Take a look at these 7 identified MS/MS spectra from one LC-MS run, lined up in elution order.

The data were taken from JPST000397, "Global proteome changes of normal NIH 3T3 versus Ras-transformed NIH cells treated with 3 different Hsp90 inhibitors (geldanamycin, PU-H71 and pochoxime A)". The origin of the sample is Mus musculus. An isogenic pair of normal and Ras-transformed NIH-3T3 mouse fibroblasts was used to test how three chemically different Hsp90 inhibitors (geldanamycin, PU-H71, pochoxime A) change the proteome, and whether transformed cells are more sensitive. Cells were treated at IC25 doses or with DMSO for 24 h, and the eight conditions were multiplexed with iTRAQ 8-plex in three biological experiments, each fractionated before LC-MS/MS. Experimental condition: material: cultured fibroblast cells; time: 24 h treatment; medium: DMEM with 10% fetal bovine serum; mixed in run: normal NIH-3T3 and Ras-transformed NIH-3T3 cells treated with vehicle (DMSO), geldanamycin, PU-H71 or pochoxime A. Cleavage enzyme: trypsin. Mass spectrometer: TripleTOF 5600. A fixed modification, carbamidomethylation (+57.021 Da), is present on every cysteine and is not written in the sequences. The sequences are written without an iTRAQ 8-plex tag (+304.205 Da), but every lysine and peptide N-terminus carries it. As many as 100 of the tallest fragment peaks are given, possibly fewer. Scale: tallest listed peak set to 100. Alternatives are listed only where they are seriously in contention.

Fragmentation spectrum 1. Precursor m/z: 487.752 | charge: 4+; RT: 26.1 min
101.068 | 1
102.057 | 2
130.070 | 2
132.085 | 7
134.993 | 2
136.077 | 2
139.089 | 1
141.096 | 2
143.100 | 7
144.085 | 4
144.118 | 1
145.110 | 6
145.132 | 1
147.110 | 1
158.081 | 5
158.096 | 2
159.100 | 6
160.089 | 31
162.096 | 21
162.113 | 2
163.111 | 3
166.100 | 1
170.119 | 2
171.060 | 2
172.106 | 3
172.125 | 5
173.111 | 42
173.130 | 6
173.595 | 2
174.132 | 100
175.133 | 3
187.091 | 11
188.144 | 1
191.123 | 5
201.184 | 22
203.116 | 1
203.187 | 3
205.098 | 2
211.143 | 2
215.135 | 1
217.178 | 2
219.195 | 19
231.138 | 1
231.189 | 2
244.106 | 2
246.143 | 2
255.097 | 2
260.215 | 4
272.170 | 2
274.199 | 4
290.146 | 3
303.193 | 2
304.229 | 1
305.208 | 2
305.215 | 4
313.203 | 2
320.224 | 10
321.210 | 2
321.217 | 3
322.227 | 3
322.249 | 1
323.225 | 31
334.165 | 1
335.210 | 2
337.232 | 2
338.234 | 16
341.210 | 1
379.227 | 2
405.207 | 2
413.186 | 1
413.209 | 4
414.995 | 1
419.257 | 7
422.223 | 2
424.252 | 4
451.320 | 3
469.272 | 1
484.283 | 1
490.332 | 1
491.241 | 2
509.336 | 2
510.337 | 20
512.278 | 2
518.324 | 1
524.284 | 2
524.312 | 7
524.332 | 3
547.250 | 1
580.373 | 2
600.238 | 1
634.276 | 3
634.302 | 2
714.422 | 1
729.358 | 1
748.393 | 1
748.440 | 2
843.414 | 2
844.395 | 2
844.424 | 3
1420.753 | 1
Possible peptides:
1) NVTELNEPLSNEER - highly likely, 90%
Elemental formula: C74[13C]7H134N23[15N]O31
Intensity explained: 4%
Cleavages seen: 5 of 13
Labelled peaks:
b1+ 419.257
intact tag 305.215
y5+ 634.276
y7+ 844.424
y6-H2O+ 729.358
b2+ 518.324
y4+ 547.250
a2+ 490.332

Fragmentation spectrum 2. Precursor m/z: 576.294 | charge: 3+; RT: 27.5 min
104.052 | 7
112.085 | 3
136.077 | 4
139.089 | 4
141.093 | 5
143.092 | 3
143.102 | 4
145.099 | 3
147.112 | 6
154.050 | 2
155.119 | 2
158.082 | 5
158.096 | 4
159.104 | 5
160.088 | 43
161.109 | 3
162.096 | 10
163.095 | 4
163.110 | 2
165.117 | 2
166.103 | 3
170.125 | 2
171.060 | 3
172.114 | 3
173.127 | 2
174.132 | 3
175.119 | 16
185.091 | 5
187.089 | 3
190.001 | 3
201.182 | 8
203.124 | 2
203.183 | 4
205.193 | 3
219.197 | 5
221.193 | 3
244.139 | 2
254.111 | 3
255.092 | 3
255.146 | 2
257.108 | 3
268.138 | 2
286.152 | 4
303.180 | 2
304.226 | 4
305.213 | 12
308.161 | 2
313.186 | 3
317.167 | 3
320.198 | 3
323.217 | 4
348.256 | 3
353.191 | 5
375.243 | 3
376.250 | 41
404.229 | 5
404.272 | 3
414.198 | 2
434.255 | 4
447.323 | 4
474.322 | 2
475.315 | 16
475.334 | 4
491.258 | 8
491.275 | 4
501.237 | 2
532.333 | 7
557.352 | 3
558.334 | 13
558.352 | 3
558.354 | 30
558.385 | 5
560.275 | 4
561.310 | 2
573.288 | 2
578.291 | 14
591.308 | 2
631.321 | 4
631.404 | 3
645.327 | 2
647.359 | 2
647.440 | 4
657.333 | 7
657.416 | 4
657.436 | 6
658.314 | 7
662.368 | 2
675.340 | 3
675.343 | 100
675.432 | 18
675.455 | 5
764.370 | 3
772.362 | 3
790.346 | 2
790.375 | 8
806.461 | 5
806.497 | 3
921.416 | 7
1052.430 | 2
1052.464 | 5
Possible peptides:
1) AVTVMMDPSSTQR - almost certain, 99%
Elemental formula: C64[13C]7H123N20[15N]O24S2
Intensity explained: 53%
Cleavages seen: 11 of 12
Labelled peaks:
y6+ 675.343
b1+ 376.250
b3-H2O+ 558.354
b4+ 675.432
b2+ 475.315
y1+ 175.119
y5+ 578.291
intact tag 305.213
y7+ 790.375
y4+ 491.258
y6-NH3+ 658.314
y6-H2O+ 657.333
y8+ 921.416
immonium M 104.052
b5+ 806.461
y3+ 404.229
int PS 185.091
y9+ 1052.464
y2-NH3+ 286.152
b4-H2O+ 657.416
a4+ 647.440
a2+ 447.323
y5-H2O+ 560.275
a1+ 348.256
y7-H2O+ 772.362
y2+ 303.180

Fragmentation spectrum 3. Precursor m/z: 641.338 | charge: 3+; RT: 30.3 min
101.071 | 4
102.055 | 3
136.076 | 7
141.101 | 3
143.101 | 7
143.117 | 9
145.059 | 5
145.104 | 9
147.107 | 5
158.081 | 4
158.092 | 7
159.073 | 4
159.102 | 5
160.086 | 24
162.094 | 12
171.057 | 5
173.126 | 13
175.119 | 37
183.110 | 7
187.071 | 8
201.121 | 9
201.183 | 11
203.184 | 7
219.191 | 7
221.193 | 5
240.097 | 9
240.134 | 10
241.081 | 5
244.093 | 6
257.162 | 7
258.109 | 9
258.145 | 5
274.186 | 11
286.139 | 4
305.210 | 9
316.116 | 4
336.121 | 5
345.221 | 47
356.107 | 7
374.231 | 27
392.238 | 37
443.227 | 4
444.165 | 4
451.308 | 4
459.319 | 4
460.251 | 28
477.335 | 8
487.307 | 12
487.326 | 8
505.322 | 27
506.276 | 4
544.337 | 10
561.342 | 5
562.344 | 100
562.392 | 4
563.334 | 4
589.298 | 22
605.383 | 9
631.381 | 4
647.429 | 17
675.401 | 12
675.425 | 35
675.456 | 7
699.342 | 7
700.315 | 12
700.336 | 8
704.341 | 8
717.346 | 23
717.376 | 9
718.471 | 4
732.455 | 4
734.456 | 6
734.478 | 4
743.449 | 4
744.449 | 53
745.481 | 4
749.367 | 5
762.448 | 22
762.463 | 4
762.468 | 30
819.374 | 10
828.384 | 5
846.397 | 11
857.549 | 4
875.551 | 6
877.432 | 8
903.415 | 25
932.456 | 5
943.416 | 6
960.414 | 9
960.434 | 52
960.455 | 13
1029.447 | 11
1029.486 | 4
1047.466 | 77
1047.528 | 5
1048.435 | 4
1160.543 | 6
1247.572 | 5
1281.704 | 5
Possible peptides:
1) SLGLSLSGGEQEDAVR - almost certain, 99%
Elemental formula: C73[13C]7H136N23[15N]O30
Intensity explained: 67%
Cleavages seen: 15 of 15
Labelled peaks:
b3+ 562.344
y10+ 1047.466
b5-H2O+ 744.449
y9+ 960.434
y3+ 345.221
b1+ 392.238
y1+ 175.119
b4+ 675.425
b5+ 762.468
y4+ 460.251
b2+ 505.322
y8+ 903.415
y6+ 717.346
y5+ 589.298
int LS-CO 173.126
y10-H2O+ 1029.447
y2+ 274.186
y7+ 846.397
b3-H2O+ 544.337
int GLS-H2O 240.134
int LS 201.121
int EQ-H2O 240.097
int EQ 258.109
intact tag 305.210
int GE 187.071
b2-H2O+ 487.326
a2+ 477.335
y6-NH3+ 700.336
y1-NH3+ 158.092
y2-NH3+ 257.162
y6-H2O+ 699.342
int LS-H2O 183.110
y11+ 1160.543
b6+ 875.551
int GGE 244.093
y9-NH3+ 943.416
int GLS 258.145
y7-H2O+ 828.384
int SG 145.059
y12+ 1247.572
immonium Q 101.071
b6-H2O+ 857.549
int DAV 286.139
y4-NH3+ 443.227
immonium E 102.055

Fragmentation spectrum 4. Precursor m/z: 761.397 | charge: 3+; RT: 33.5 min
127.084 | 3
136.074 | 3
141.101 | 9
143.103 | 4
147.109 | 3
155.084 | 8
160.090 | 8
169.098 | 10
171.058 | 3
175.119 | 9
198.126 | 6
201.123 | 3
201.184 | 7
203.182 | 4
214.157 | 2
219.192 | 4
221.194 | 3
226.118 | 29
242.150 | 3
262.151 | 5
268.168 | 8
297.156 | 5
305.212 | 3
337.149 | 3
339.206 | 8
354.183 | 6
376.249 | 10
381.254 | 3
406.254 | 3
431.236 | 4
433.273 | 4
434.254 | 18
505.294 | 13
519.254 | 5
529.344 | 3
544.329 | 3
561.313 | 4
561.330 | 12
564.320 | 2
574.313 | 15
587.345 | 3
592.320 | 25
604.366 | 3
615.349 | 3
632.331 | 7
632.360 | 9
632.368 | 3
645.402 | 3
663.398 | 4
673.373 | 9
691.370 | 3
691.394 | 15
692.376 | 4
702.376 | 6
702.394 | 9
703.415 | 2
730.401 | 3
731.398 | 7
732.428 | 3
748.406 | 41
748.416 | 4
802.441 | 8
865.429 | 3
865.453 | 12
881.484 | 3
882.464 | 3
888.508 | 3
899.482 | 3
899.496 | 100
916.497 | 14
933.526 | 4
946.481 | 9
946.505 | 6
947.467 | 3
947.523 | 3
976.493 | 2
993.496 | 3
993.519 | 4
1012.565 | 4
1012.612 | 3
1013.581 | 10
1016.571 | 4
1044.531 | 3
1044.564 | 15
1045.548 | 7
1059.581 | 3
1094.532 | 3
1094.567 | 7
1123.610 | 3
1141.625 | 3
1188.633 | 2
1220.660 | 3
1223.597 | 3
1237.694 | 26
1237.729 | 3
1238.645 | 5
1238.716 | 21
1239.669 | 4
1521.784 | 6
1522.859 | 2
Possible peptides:
1) AGQAQADLETQYSALQQR - highly likely, 90%
Elemental formula: C89[13C]7H156N29[15N]O34
Intensity explained: 14%
Cleavages seen: 14 of 17
Labelled peaks:
y7+ 865.453
b3+ 561.330
b1+ 376.249
y1+ 175.119
b7+ 946.481
y6+ 702.394
y9+ 1094.567
b2+ 433.273
y3+ 431.236
y8+ 993.519
y10+ 1223.597
immonium Y 136.074
intact tag 305.212
y4+ 544.329
y5+ 615.349
b8+ 1059.581
b4+ 632.368
y8-NH3+ 976.493
b9+ 1188.633
Looks chimeric with: EASVGPAQPQLPAVLQESR (3+), giving y2+ 262.151, b2+ 505.294, y4+ 519.254, b4+ 691.394, b5+ 748.416, y7+ 802.441, y8+ 899.496, b8+ 1044.564, y11+ 1237.694

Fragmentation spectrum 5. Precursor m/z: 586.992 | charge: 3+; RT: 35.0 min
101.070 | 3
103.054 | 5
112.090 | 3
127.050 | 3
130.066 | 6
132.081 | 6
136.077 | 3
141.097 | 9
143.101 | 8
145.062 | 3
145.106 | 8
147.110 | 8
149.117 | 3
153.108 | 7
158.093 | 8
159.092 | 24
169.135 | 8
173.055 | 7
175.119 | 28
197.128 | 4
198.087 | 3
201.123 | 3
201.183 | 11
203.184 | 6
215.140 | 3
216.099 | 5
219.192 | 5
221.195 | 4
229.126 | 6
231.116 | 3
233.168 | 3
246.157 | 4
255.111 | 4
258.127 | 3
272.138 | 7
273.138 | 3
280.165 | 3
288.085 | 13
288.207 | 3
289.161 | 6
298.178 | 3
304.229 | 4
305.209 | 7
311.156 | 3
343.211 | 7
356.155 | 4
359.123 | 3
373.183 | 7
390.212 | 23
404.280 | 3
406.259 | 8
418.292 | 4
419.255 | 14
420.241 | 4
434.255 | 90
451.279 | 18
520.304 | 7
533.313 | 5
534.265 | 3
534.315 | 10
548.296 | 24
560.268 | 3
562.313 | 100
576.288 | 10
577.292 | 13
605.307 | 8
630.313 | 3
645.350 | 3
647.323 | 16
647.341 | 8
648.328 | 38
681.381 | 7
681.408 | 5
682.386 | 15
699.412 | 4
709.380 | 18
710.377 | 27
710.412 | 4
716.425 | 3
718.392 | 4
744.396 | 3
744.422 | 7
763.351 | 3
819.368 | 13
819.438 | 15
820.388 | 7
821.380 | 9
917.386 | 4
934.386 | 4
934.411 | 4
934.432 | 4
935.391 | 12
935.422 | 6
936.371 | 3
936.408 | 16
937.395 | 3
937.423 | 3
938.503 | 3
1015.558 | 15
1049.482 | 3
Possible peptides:
1) NEPVPVTLAMVER - highly likely, 90%
Elemental formula: C70[13C]7H131N20[15N]O23S
Intensity explained: 15%
Cleavages seen: 9 of 12
Labelled peaks:
y1+ 175.119
b2+ 548.296
y7+ 819.438
y9+ 1015.558
b1+ 419.255
y1-NH3+ 158.093
y5+ 605.307
b4+ 744.422
a2+ 520.304
y6+ 718.392
a4+ 716.425
b3+ 645.350
y4+ 534.265
Looks chimeric with: EQFLDGDAWTNR (3+), giving y2+ 289.161, y3+ 390.212, b2+ 562.313, y4+ 576.288, y5+ 647.323, b3+ 709.380, y7+ 819.368

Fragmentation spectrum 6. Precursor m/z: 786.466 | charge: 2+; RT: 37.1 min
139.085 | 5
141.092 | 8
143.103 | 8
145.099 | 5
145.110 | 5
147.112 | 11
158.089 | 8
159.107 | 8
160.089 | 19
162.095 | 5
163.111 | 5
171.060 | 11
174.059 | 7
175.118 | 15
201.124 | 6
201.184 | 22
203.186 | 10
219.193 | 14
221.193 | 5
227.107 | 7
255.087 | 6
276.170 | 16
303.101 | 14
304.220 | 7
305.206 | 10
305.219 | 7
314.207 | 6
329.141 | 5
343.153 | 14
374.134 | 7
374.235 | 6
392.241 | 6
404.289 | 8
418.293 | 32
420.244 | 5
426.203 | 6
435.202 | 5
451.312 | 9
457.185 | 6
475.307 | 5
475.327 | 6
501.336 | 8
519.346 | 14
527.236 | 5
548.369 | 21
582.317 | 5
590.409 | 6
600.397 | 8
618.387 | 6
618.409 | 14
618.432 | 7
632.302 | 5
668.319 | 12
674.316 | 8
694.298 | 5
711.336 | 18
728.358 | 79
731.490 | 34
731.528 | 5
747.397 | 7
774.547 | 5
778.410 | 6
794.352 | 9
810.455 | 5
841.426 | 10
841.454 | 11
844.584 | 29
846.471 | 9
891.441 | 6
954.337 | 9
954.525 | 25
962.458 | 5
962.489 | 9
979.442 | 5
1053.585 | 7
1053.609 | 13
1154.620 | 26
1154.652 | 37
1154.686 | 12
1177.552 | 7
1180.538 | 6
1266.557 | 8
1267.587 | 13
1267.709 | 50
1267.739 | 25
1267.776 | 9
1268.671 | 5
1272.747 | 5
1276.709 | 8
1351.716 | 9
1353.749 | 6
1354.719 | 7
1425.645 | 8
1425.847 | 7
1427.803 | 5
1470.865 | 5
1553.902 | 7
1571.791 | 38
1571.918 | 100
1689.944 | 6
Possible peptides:
1) LTVLIPPEETR - almost certain, 99%
Elemental formula: C64[13C]7H122N17[15N]O21
Intensity explained: 30%
Cleavages seen: 7 of 10
Labelled peaks:
y6+ 728.358
y10+ 1154.652
b4+ 731.490
b1+ 418.293
b5+ 844.584
y8+ 954.525
y6-NH3+ 711.336
y2+ 276.170
y1+ 175.118
b2+ 519.346
b3+ 618.409
y7+ 841.454
b2-H2O+ 501.336
y1-NH3+ 158.089
b3-H2O+ 600.397
y9+ 1053.585
int TVL 314.207
a3+ 590.409

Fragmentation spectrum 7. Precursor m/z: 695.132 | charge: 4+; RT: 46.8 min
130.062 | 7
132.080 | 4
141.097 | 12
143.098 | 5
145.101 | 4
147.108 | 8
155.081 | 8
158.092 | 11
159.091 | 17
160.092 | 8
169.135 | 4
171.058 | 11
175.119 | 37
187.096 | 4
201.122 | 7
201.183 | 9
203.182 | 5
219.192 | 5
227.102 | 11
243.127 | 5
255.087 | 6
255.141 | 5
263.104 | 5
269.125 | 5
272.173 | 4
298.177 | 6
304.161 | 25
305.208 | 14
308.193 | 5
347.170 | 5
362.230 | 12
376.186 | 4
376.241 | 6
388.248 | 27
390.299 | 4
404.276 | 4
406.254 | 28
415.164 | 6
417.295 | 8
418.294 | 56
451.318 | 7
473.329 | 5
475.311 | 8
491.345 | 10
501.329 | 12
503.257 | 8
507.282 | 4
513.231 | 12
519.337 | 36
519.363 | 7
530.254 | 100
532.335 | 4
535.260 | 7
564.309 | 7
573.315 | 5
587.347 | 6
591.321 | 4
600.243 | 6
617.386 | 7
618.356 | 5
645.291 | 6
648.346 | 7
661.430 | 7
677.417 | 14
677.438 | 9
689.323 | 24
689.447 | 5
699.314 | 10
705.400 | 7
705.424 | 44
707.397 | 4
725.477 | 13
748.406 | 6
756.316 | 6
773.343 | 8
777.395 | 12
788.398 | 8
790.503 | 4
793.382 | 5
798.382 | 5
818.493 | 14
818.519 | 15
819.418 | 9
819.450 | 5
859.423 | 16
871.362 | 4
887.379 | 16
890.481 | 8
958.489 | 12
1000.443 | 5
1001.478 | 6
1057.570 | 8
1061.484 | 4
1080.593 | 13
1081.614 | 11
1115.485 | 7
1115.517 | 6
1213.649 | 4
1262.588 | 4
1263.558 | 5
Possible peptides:
1) LPPLPVTPGMEGAGVVVAVGEGVGDR - highly likely, 90%
Elemental formula: C116[13C]7H205N32[15N]O37S
Intensity explained: 21%
Cleavages seen: 11 of 25
Labelled peaks:
b1+ 418.294
y1+ 175.119
y7+ 689.323
y9+ 859.423
b4+ 725.477
y10+ 958.489
y1-NH3+ 158.092
y11+ 1057.570
y5+ 503.257
y8+ 788.398
int PGME 415.164
int PVT 298.177
y5-H2O++ 243.127
y3+ 347.170
a1+ 390.299
y13+ 1213.649